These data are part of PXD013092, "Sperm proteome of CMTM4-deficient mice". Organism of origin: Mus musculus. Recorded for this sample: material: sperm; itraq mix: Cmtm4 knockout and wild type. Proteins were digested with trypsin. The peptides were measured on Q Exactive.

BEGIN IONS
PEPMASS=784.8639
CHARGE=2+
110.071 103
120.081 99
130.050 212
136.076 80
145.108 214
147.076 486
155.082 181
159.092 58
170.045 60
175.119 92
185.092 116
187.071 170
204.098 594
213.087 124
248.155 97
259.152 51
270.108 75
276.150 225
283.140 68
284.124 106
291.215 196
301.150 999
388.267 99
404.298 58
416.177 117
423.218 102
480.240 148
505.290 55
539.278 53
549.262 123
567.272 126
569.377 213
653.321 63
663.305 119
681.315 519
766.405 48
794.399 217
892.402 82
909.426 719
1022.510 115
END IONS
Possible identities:
- [+144.1021]-MFGSNLDLMDPGQ - 0.99
Modifications: an iTRAQ 4-plex tag on the N-terminus; Calculated monoisotopic mass: 1567.7133 Da; Error: -0.0 ppm; Bond coverage: 12 of 12; Source protein: cAMP-dependent protein kinase type II-alpha regulatory subunit (Prkar2a, P12367); Residues: 389-401; Taxon: Mus musculus
Fragment assignments: imm. F (120.081); y1-NH3 (130.050); tag ion (145.108); y1 (147.076); PG internal (155.082); DP-CO internal (185.092); y2-NH3 (187.071); y2 (204.098); DP internal (213.087); a1 (248.155); DPG internal (270.108); b1 (276.150); y3-H2O (283.140); y3-NH3 (284.124); y3 (301.150); y4 (416.177); b2 (423.218); b3 (480.240); a4 (539.278); b4-H2O (549.262); b4 (567.272); a5 (653.321); b5-H2O (663.305); b5 (681.315); a6 (766.405); b6 (794.399); b7-NH3 (892.402); b7 (909.426); b8 (1022.510)